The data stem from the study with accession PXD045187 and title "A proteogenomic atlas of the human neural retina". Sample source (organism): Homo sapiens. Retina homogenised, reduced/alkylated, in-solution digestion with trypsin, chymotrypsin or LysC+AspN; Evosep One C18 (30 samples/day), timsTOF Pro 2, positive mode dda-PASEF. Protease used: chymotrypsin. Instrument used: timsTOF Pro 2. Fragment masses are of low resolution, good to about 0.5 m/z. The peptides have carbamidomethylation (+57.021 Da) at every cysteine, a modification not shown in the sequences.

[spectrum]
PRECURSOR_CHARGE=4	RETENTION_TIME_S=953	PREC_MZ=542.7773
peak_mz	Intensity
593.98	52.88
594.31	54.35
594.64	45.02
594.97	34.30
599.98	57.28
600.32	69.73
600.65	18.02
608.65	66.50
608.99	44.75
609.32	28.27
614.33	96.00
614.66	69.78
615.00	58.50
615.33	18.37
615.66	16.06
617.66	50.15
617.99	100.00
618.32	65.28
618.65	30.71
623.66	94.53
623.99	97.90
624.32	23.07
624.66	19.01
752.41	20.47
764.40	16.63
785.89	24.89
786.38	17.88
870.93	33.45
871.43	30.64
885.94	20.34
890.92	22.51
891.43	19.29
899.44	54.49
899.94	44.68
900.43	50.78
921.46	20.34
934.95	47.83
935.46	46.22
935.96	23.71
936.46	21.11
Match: QGIPRAESGGKGERMADGAPLA (highly likely)
Modifications: none
Elemental formula: C89H150N30O31S
Cleavage: one end was not made by the enzyme
Order not shown by the fragments: Q1-A6, E7-G10, K11-M15, A16-A22
Annotation:
608.65 → y12++
614.66 → y7
623.66 → b6